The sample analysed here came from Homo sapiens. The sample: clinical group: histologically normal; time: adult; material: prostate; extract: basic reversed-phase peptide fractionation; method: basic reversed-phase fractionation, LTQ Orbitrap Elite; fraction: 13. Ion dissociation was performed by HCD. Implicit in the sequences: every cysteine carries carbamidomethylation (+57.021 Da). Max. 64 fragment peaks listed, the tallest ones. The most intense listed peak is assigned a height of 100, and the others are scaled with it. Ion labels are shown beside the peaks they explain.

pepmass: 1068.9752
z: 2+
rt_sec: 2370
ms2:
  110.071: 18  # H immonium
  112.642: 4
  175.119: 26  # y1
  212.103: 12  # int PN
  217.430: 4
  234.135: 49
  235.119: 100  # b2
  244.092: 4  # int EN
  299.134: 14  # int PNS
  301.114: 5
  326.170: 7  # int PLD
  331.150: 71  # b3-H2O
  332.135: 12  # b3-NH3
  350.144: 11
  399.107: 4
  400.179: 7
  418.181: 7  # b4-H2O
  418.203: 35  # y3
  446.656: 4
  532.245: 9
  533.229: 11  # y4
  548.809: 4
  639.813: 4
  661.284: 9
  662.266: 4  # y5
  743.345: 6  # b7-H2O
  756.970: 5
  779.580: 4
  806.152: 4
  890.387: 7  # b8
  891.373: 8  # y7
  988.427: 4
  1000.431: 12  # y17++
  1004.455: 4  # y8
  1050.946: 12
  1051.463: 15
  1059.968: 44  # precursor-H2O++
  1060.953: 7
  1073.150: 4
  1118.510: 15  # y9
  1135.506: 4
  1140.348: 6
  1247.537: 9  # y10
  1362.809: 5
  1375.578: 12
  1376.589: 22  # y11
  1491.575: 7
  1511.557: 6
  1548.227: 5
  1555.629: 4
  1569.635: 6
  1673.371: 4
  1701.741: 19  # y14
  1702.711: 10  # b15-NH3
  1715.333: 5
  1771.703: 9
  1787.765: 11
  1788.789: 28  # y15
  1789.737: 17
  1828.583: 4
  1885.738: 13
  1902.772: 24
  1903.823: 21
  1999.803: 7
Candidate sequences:
* HPNSPLDEENLTQEN(deam)QDR (confidence 90%)
Mods: deamidation on N15; Elemental formula: C86H133N27O37; Mass error: +0.1 ppm; Cleavages seen: 13 of 17; Protein match: Alpha-1-antichymotrypsin (SERPINA3, P01011); Residues: 24-41; Species: Homo sapiens; Order not shown by the fragments: P5-D7, T12-Q13, Q16-D17